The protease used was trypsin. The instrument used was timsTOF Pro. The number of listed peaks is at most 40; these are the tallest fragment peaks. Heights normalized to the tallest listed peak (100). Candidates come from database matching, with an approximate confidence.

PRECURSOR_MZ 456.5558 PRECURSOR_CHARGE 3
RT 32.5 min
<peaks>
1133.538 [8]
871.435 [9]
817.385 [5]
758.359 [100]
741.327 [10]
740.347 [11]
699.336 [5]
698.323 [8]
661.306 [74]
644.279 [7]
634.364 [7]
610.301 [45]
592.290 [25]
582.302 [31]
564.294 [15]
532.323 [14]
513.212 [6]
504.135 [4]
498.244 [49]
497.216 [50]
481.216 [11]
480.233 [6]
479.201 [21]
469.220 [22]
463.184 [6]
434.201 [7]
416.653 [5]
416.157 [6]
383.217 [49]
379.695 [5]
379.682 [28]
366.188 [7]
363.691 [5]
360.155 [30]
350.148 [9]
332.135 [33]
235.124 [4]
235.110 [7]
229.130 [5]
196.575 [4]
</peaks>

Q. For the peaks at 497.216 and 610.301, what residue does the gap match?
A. Observed 113.085, residue mass 113.084, matched to leucine or isoleucine (L/I).

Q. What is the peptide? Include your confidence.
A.
1. HPDFLPYDHAR - 99%

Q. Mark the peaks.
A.
229.130: y(2)-NH3
332.135: b(3)-H2O
350.148: b(3)
360.155: int PDF
366.188: y(3)-NH3
379.682: y(6)++
383.217: y(3)
416.157: int YDH
469.220: a(4)
479.201: b(4)-H2O
480.233: y(4)-H2O
481.216: y(4)-NH3
497.216: b(4)
498.244: y(4)
513.212: int PYDH
582.302: a(5)
592.290: b(5)-H2O
610.301: b(5)
644.279: y(5)-NH3
661.306: y(5)
740.347: y(6)-H2O
741.327: y(6)-NH3
758.359: y(6)
871.435: y(7)
1133.538: y(9)

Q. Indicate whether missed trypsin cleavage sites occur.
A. No.

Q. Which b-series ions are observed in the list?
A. b3, b4 and b5.